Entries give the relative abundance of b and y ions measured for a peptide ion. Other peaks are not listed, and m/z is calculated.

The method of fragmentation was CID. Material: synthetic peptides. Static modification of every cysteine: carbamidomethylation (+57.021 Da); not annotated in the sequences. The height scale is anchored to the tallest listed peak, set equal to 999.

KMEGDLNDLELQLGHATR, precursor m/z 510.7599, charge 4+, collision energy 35
m/z 162.092, h 1, id y4 3+
m/z 175.119, h 16, id y1
m/z 195.096, h 9, id b3 2+
m/z 242.635, h 26, id y4 2+
m/z 260.143, h 17, id b2
m/z 271.146, h 41, id y5 2+
m/z 276.167, h 37, id y2
m/z 281.121, h 24, id b5 2+
m/z 299.175, h 43, id y8 3+
m/z 327.688, h 89, id y6 2+
m/z 337.663, h 65, id b6 2+
m/z 342.189, h 53, id y9 3+
m/z 347.204, h 63, id y3
m/z 379.884, h 192, id y10 3+
m/z 389.185, h 40, id b3
m/z 391.717, h 189, id y7 2+
m/z 394.684, h 126, id b7 2+
m/z 418.226, h 117, id y11 3+
m/z 446.207, h 115, id b4
m/z 448.259, h 999, id y8 2+
m/z 452.197, h 338, id b8 2+
m/z 456.241, h 165, id y12 3+
m/z 484.263, h 91, id y4
m/z 493.935, h 97, id y13 3+
m/z 532.278, h 51, id y14 3+
m/z 541.284, h 201, id y5
m/z 551.285, h 73, id y15 3+
m/z 561.234, h 170, id b5
m/z 565.279, h 88, id b15 3+
m/z 569.322, h 327, id y10 2+
m/z 573.261, h 179, id b10 2+
m/z 588.958, h 13, id b16 3+
m/z 594.299, h 37, id y16 3+
m/z 626.836, h 399, id y11 2+
m/z 629.803, h 45, id b11 2+
m/z 637.979, h 38, id y17 3+
m/z 654.368, h 128, id y6
m/z 674.318, h 97, id b6
m/z 683.857, h 109, id y12 2+
m/z 740.399, h 15, id y13 2+
m/z 750.374, h 7, id b13 2+
m/z 778.885, h 7, id b14 2+
m/z 782.427, h 46, id y7
m/z 788.361, h 59, id b7
m/z 797.913, h 34, id y14 2+
m/z 882.933, h 1, id b16 2+
m/z 903.388, h 176, id b8
m/z 1016.472, h 19, id b9
m/z 1145.514, h 8, id b10

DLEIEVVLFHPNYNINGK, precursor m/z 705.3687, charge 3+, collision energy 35
m/z 204.134, h 1, id y2
m/z 216.134, h 1, id y4 2+
m/z 229.118, h 86, id b2
m/z 273.156, h 2, id y5 2+
m/z 318.177, h 5, id y3
m/z 358.161, h 208, id b3
m/z 431.261, h 17, id y4
m/z 460.235, h 90, id y8 2+
m/z 471.245, h 115, id b4
m/z 528.765, h 197, id y9 2+
m/z 545.304, h 15, id y5
m/z 598.322, h 32, id b10 2+
m/z 600.288, h 109, id b5
m/z 602.299, h 468, id y10 2+
m/z 646.848, h 214, id b11 2+
m/z 658.841, h 445, id y11 2+
m/z 699.356, h 23, id b6
m/z 703.869, h 1, id b12 2+
m/z 708.367, h 6, id y6
m/z 708.375, h 6, id y12 2+
m/z 757.909, h 381, id y13 2+
m/z 785.401, h 17, id b13 2+
m/z 798.424, h 104, id b7
m/z 822.410, h 999, id y7
m/z 822.431, h 999, id y14 2+
m/z 878.973, h 732, id y15 2+
m/z 911.508, h 117, id b8
m/z 919.463, h 83, id y8
m/z 943.494, h 690, id y16 2+
m/z 955.986, h 22, id b16 2+
m/z 984.497, h 9, id b17 2+
m/z 1056.522, h 7, id y9
m/z 1058.577, h 60, id b9
m/z 1195.636, h 15, id b10
m/z 1203.591, h 3, id y10

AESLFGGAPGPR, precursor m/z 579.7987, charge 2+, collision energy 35
m/z 175.119, h 3, id y1
m/z 201.087, h 73, id b2
m/z 272.172, h 14, id y2
m/z 288.119, h 78, id b3
m/z 329.193, h 25, id y3
m/z 379.701, h 43, id y8 2+
m/z 401.203, h 130, id b4
m/z 426.246, h 753, id y4
m/z 436.243, h 13, id y9 2+
m/z 479.759, h 160, id y10 2+
m/z 497.283, h 128, id y5
m/z 544.280, h 16, id y11 2+
m/z 548.271, h 277, id b5
m/z 554.305, h 273, id y6
m/z 605.293, h 61, id b6
m/z 611.326, h 999, id y7
m/z 662.314, h 56, id b7
m/z 733.352, h 389, id b8
m/z 758.394, h 828, id y8
m/z 830.404, h 17, id b9
m/z 871.478, h 78, id y9
m/z 887.426, h 11, id b10
m/z 958.510, h 178, id y10
m/z 984.479, h 6, id b11
m/z 1087.553, h 1, id y11